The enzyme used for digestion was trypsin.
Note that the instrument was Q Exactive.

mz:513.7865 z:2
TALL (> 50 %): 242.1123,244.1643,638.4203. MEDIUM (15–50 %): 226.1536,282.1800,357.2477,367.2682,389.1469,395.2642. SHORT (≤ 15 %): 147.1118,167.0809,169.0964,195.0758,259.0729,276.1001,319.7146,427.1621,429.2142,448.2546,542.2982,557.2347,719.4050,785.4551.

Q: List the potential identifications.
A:
1. [Acetyl]-AQM[Oxidation]PALIPK, probability 99%

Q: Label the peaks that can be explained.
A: [(147.1118, "y1+"), (169.0964, "internal PA"), (226.1536, "y2-H2O+"), (242.1123, "b2+"), (244.1643, "y2+"), (276.1001, "internal QM[Oxidation]"), (282.1800, "internal PAL"), (319.7146, "y6++"), (357.2477, "y3+"), (389.1469, "b3+"), (395.2642, "internal PALI"), (429.2142, "internal M[Oxidation]PAL"), (557.2347, "b5+"), (638.4203, "y6+"), (719.4050, "b7-CH4SO+"), (785.4551, "y7+")]

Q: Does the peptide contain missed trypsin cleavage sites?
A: No, none.